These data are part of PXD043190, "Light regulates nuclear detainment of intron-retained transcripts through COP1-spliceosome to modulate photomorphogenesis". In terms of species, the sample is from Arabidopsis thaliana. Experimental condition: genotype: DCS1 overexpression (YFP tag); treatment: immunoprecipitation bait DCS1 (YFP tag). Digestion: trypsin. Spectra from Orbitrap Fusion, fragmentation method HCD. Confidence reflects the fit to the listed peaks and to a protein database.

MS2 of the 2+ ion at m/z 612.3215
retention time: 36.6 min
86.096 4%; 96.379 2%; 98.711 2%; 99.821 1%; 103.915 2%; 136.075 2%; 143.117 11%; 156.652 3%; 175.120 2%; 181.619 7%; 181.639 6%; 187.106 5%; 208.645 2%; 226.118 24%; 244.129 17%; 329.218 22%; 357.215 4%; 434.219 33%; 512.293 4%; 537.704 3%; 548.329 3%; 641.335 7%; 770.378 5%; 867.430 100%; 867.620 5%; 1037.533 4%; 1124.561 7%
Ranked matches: {"VSGIPEEHLSR": "99%"}
Modified residues: none; Formula: C52H86N16O18; Monoisotopic mass: 1222.6306 Da; Share of listed intensity explained: 83%; Cleavages seen: 8 of 10; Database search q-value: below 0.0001; Observed mass: 1222.628 Da; Order not fixed by the main ion series: H8-S10
Marked peaks:
86.096 4% imm(L/I); 96.379 2% n/a; 98.711 2% n/a; 99.821 1% n/a; 103.915 2% n/a; 136.075 2% n/a; 143.117 11% n/a; 156.652 3% n/a; 175.120 2% y1; 181.619 7% n/a; 181.639 6% n/a; 187.106 5% b2; 208.645 2% n/a; 226.118 24% b3-H2O; 244.129 17% b3; 329.218 22% a4; 357.215 4% b4; 434.219 33% y7^2; 512.293 4% y4; 537.704 3% n/a; 548.329 3% n/a; 641.335 7% y5; 770.378 5% y6; 867.430 100% y7; 867.620 5% n/a; 1037.533 4% y9; 1124.561 7% y10